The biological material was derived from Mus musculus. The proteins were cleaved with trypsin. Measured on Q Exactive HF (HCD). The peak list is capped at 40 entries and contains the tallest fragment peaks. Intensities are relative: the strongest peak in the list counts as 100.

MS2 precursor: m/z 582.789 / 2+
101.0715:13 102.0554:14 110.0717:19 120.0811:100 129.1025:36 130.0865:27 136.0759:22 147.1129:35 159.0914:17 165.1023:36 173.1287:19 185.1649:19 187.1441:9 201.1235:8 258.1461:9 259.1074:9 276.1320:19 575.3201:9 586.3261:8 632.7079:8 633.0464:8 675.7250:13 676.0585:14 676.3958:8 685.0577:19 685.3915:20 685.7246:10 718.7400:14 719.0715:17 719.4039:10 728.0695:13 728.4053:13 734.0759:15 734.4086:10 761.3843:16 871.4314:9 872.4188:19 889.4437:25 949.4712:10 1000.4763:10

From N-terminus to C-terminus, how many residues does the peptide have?
It contains 9 residues.

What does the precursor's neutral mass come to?
1163.563 Da [(m/z − 1.00728) × 2].

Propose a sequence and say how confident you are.
- FQQADEWLK - 99%

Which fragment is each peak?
{"imm. F": 120.0811, "y_1-H2O": 129.1025, "y_1": 147.1129, "y_1-NH3": 130.0865, "y_7": 889.4437, "b_2": 276.1320, "y_7-NH3": 872.4188, "imm. W": 159.0914, "y_6": 761.3843, "imm. E": 102.0554, "imm. Q": 101.0715, "y_8-NH3": 1000.4763, "y_7-H2O": 871.4314, "b_2-NH3": 259.1074, "y_4": 575.3201}